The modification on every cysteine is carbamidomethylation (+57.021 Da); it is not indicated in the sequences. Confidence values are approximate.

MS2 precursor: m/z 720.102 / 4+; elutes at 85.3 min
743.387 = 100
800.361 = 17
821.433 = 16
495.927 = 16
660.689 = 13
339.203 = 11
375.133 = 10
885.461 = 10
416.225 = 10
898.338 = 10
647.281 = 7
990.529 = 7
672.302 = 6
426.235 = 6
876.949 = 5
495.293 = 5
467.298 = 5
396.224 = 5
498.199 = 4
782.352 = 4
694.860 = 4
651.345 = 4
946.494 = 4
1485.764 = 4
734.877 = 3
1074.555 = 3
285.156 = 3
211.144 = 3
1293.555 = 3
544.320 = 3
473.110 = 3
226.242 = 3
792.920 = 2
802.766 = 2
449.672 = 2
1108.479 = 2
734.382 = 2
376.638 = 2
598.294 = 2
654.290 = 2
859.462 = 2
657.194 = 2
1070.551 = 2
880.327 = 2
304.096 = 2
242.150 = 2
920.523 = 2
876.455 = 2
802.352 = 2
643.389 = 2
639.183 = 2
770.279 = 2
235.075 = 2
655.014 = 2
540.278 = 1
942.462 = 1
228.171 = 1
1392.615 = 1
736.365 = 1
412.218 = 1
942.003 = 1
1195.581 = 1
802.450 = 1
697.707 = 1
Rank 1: SM[Oxidation]S[Phospho]APSLQPLQGVPSGGLQSSEVKPSGR
Probability: 0.80
Other contenders: S[Phospho]M[Oxidation]SAPSLQPLQGVPSGGLQSSEVKPSGR (0.15)
Observed mass: 2876.379 Da
Peak labels for the leading candidate: 416.225 -> y4 | 544.320 -> y5 +K | 643.389 -> y6 +V | 859.462 -> y8 +SE | 946.494 -> y9 +S | 1074.555 -> y10 +Q | 651.345 -> y13 2+ +GGL | 694.860 -> y14 2+ +S | 1485.764 -> y15 +P | 743.387 -> y15 2+ | 495.927 -> y15 3+ | 792.920 -> y16 2+ +V | 821.433 -> y17 2+ +G | 885.461 -> y18 2+ +Q | 942.003 -> y19 2+ +L | 990.529 -> y20 2+ +P | 660.689 -> y20 3+ | 235.075 -> b2 +SM[Oxidation] | 473.110 -> b4 +S[Phospho]A | 657.194 -> b6 +PS | 770.279 -> b7 +L | 898.338 -> b8 +Q | 1108.479 -> b10 +PL | 1293.555 -> b12 +QG | 1392.615 -> b13 +V | 734.382 -> y15-H2O 2+ | 734.877 -> y15-NH3 2+ | 876.455 -> y18-H2O 2+ | 876.949 -> y18-NH3 2+ | 304.096 -> b3-H3PO4 | 375.133 -> b4-H3PO4 | 639.183 -> b6-H2O | 672.302 -> b7-H3PO4 | 800.361 -> b8-H3PO4 | 880.327 -> b8-H2O | 1195.581 -> b12-H3PO4 | 211.144 -> internal-PL | 228.171 -> internal-VK | 242.150 -> internal-LQ | 285.156 -> internal-QGV | 339.203 -> internal-LQP | 396.224 -> internal-PLQG | 412.218 -> internal-PSGGL | 426.235 -> internal-PSLQ | 495.293 -> internal-PLQGV | 540.278 -> internal-PSGGLQ

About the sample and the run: Derived from Arabidopsis thaliana. The peptides result from digestion with trypsin. Run on Q Exactive, fragmented with HCD.